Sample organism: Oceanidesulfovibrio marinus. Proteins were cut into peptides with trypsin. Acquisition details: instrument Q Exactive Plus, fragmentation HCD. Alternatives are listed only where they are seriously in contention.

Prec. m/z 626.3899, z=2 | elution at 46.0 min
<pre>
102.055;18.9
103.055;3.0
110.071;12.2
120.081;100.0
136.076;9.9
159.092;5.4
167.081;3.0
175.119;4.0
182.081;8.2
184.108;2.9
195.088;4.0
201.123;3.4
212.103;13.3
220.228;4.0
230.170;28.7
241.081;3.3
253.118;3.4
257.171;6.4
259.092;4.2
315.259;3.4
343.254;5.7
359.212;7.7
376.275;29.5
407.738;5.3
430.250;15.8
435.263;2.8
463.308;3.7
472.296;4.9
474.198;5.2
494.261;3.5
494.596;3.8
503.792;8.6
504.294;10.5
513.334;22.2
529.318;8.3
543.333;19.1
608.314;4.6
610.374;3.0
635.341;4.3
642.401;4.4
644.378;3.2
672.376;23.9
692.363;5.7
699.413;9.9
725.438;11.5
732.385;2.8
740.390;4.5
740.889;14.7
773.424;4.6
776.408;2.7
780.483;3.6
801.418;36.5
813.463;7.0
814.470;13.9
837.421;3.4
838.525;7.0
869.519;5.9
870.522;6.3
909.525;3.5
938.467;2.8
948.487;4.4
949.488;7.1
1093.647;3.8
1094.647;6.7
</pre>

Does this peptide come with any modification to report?
Yes, the peptide is modified: a TMT 6/10/11-plex tag on the N-terminus and a TMT 6/10/11-plex tag on K7.

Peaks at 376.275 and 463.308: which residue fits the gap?
Between the peaks lies a gap of 87.033, matching serine (S), for which the residue mass is 87.032.

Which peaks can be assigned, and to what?
mz,ion
376.275,y1 +K[TMT6plex]
463.308,y2 +S
610.374,y3 +F
780.483,y5 +GL
909.525,y6 +E
343.254,b1 +[TMT6plex]-L
472.296,b2 +E
529.318,b3 +G
642.401,b4 +L
315.259,a1
102.055,immonium E
120.081,immonium F
230.170,cleaved tag

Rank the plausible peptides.
[TMT6plex]-LEGLFSK[TMT6plex], probability 0.99
Likely co-fragmented peptide: [TMT6plex]-EALEEFAPNFDHGLWHK[TMT6plex] (4+), giving b2 430.250, y2 513.334, b3 543.333, b4 672.376, y3 699.413, b5 801.418, y5 869.519, b6 948.487